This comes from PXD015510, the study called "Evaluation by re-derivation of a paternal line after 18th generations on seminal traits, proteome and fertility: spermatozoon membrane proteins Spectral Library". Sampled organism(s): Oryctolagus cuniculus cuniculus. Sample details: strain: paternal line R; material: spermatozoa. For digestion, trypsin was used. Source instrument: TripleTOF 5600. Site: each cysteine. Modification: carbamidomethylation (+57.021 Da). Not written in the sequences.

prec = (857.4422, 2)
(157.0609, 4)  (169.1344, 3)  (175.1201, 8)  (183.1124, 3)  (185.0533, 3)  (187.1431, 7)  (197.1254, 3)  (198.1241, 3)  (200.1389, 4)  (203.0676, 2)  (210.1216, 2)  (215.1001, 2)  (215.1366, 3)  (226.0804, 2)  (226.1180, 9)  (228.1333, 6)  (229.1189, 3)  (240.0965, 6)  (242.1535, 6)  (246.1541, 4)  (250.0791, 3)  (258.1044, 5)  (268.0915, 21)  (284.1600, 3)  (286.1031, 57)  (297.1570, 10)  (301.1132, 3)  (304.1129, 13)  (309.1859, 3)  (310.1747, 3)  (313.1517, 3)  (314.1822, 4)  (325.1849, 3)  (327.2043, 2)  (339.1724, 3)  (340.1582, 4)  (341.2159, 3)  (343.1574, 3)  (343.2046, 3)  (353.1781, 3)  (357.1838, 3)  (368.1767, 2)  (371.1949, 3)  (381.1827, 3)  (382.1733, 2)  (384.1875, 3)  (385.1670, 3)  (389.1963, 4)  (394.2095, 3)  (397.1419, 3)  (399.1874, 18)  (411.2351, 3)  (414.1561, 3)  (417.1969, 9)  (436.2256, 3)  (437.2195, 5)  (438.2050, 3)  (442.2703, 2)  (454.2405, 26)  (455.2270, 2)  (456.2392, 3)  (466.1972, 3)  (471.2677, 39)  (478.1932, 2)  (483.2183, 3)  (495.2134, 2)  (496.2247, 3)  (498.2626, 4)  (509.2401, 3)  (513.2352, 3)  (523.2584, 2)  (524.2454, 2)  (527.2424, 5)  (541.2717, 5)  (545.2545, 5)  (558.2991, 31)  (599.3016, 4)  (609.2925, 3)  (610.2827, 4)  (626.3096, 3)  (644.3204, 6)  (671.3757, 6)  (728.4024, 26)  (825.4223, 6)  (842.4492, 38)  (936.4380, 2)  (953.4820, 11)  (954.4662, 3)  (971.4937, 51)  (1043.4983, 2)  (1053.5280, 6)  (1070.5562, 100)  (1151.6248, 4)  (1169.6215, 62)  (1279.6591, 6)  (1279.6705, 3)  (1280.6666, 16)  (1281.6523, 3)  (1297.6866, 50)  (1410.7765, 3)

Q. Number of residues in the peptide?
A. 16 residues in total.

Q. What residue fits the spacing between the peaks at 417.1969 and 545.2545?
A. A gap of 128.0576 fits glutamine (Q), residue mass 128.0586.

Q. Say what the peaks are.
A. 175.12 y1, 246.15 y2, 471.27 y4, 558.30 y5, 671.38 y6, 728.40 y7, 842.45 y8, 971.49 y9, 1070.56 y10, 1169.62 y11, 1297.69 y12, 1410.78 y13, 203.07 b2, 304.11 b3, 417.20 b4, 545.25 b5, 644.32 b6, 1043.50 b10, 357.18 y3-NH3, 454.24 y4-NH3, 541.27 y5-NH3, 825.42 y8-NH3, 953.48 y9-H2O, 954.47 y9-NH3, 1053.53 y10-NH3, 1151.62 y11-H2O, 1279.67 y12-H2O, 1280.67 y12-NH3, 185.05 b2-H2O, 286.10 b3-H2O, 399.19 b4-H2O, 527.24 b5-H2O, 626.31 b6-H2O, 187.14 int TI-CO, 198.12 int PQ-CO, 200.14 int QV-CO, 215.14 int TI, 226.12 int PQ, 228.13 int QV, 229.12 int VE, 297.16 int PQA, 301.11 int ENG, 313.15 int SPQ, 327.20 int QVV, 341.22 int IQV, 343.16 int VEN, 384.19 int SPQA

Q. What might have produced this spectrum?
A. DSTIQVVENGLSPQAR
ID confidence: near certain, 99%

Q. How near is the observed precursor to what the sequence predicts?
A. The expected m/z is 857.4419, making the error +0.3 ppm.

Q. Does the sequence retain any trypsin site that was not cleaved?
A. It has none.

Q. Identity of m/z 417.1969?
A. That's b4 at m/z 417.1969, in other words the first 4 residues (DSTI), charge 1+.